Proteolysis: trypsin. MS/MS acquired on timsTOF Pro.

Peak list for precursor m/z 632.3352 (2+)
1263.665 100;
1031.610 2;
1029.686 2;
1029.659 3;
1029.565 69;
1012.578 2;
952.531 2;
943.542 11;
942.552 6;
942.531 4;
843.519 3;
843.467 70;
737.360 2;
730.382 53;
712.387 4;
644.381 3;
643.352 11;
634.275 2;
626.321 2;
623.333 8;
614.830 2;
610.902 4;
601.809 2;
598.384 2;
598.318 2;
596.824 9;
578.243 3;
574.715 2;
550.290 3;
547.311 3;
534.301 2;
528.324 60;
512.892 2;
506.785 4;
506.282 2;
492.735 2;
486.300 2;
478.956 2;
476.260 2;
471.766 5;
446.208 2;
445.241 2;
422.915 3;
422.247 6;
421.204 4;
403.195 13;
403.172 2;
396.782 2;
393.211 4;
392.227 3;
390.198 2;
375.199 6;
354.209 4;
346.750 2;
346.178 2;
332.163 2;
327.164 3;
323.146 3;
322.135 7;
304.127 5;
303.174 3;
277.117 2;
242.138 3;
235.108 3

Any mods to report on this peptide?
No.

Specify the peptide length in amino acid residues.
It has 11 residues.

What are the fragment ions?
1263.665 (precursor) | 843.467 (y_7) | 1029.565 (y_9) | 528.324 (y_4) | 730.382 (y_6) | 403.195 (b_4-H2O) | 643.352 (y_5) | 596.824 (y_10^2) | 623.333 (precursor-H2O^2) | 322.135 (b_3) | 471.766 (y_8^2) | 304.127 (b_3-H2O) | 506.785 (y_9-NH3^2) | 942.531 (y_8) | 393.211 (a_4) | 421.204 (b_4) | 712.387 (y_6-H2O) | 235.108 (b_2) | 534.301 (b_5) | 506.282 (y_9-H2O^2) | 626.321 (y_5-NH3)

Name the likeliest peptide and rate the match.
AYSVLSDPQKR
Confidence: very high, 99%